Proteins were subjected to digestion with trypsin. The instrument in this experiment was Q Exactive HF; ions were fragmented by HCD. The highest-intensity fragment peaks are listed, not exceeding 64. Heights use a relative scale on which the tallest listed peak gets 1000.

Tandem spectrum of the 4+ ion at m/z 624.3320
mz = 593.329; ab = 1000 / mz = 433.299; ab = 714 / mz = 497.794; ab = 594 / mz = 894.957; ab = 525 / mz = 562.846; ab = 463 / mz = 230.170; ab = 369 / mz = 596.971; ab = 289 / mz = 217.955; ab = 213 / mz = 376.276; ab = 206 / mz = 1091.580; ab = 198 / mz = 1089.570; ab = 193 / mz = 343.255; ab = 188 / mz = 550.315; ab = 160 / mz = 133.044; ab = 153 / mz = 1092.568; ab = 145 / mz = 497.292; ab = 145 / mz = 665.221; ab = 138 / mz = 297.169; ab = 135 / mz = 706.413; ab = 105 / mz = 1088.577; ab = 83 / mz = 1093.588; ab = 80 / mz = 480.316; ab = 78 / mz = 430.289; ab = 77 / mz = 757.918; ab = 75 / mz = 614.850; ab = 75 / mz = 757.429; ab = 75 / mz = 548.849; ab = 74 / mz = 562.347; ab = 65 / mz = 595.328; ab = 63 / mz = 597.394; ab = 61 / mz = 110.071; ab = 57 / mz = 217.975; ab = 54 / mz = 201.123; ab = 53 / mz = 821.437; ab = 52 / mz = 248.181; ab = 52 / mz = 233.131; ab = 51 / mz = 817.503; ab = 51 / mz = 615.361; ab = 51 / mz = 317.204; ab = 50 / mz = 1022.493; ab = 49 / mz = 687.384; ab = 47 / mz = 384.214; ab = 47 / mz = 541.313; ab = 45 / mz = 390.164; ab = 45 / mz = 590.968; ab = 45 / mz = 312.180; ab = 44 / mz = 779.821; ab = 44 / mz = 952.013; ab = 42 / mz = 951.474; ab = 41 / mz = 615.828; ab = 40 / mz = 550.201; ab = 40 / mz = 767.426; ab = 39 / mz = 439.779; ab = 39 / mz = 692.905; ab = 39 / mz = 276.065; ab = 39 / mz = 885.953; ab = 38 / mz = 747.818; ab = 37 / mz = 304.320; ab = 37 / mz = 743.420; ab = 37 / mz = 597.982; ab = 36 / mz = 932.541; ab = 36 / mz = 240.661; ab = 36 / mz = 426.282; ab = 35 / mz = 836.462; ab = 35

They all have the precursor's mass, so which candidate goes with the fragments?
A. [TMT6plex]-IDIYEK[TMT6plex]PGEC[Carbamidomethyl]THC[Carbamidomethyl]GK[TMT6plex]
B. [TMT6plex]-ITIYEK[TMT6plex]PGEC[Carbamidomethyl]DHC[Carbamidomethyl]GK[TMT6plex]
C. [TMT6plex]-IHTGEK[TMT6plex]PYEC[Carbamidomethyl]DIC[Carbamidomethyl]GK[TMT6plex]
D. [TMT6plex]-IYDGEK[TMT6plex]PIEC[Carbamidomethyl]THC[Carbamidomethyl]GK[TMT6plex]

C

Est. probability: 99%
Annotation:
- 110.071: imm(H)
- 133.044: imm(C(cam))
- 230.170: whole tag
- 240.661: b2^2
- 276.065: internal C[Carbamidomethyl]D
- 297.169: y3^2
- 343.255: b1
- 376.276: y1
- 384.214: b5^2
- 390.164: internal PYE
- 433.299: y2
- 480.316: b2
- 550.201: internal PYEC[Carbamidomethyl]
- 562.846: b6^2
- 593.329: y3
- 596.971: b11^3
- 665.221: internal PYEC[Carbamidomethyl]D
- 692.905: b8^2
- 706.413: y4
- 757.429: b9^2
- 767.426: b5
- 821.437: y5
- 885.953: b11-H2O^2
- 894.957: b11^2